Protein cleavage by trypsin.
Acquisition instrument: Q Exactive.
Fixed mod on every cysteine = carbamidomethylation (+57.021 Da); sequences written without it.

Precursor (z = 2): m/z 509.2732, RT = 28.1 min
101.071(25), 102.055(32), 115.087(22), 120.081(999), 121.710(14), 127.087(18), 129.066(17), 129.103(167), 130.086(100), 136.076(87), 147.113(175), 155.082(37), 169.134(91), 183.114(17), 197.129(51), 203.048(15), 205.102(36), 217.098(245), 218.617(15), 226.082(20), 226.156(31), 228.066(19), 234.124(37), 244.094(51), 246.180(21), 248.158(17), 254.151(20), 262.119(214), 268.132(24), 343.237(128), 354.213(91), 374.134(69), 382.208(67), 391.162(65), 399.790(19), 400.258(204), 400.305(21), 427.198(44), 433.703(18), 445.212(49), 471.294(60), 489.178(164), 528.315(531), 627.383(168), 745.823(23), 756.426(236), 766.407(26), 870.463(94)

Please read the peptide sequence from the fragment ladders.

Precursor m/z = 509.2732, charge = 2+, neutral mass = 1016.532 Da.

Reading the y ions from the C-terminus, with water plus a proton (19.018) as the start:
y1 147.113: +128.095 = K
y2 246.180: +99.067 = V
y3 343.237: +97.057 = P
y4 400.258: +57.021 = G
y5 471.294: +71.036 = A
y6 528.315: +57.021 = G
y7 627.383: +99.068 = V
y8 756.426: +129.043 = E
y9 870.463: +114.037 = N
Gap between the last y ion and the whole peptide (MH+): 147.08 = F

b ions in order from the N-terminus, measured from a proton (1.007):
b2 262.119: +261.112 = maybe F + N; order not shown
b3 391.162: +129.043 = E

The spectrum matches FNEVGAGPVK, whose calculated mass is 1016.529 Da.

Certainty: very strong
Assignments: 120.081 (immonium F) | 528.315 (y6) | 756.426 (y8) | 262.119 (b2) | 400.258 (y4) | 147.113 (y1) | 627.383 (y7) | 129.103 (y1-H2O) | 343.237 (y3) | 130.086 (y1-NH3) | 870.463 (y9) | 169.134 (internal PV-CO) | 374.134 (b3-NH3) | 391.162 (b3) | 471.294 (y5) | 197.129 (internal PV) | 244.094 (internal NE) | 234.124 (a2) | 155.082 (internal GP) | 102.055 (immonium E) | 101.071 (internal GA-CO) | 246.180 (y2) | 226.082 (internal NE-H2O) | 254.151 (internal GPV) | 127.087 (internal GP-CO) | 129.066 (internal GA)